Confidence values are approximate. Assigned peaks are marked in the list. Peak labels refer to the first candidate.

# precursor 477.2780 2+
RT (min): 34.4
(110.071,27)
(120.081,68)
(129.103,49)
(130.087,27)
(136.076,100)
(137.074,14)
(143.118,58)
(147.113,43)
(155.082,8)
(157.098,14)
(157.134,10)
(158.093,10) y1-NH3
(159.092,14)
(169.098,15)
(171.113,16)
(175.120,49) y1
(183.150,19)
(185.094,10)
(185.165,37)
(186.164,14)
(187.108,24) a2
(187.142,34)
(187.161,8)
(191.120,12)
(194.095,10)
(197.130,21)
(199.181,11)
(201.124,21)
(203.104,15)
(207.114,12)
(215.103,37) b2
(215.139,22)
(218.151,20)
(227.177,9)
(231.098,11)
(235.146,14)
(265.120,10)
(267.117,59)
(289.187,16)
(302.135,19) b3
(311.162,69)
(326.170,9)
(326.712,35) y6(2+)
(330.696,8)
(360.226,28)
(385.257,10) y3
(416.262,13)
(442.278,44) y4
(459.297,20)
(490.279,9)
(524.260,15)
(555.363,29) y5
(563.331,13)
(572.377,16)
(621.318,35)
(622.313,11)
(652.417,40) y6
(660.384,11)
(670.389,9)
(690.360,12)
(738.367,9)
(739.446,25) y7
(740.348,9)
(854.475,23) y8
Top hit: VDSPLGPLR, probability 99%
PTMs: none
Formula: C42H72N12O13
Theoretical neutral mass: 952.5342 Da
Mass error: +7.6 ppm
Explained intensity: 23%
Bond coverage: 7 of 8
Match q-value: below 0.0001
Residues whose order the peaks leave open: P7-L8

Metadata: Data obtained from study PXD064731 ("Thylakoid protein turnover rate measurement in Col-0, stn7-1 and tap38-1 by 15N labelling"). organism=Arabidopsis thaliana. Conditions of this sample: strain: Col-0; genotype: wild type; treatment: 15N metabolic labelling. Protein cleavage by trypsin. Precursors were fragmented using HCD; instrument: Orbitrap Exploris 240.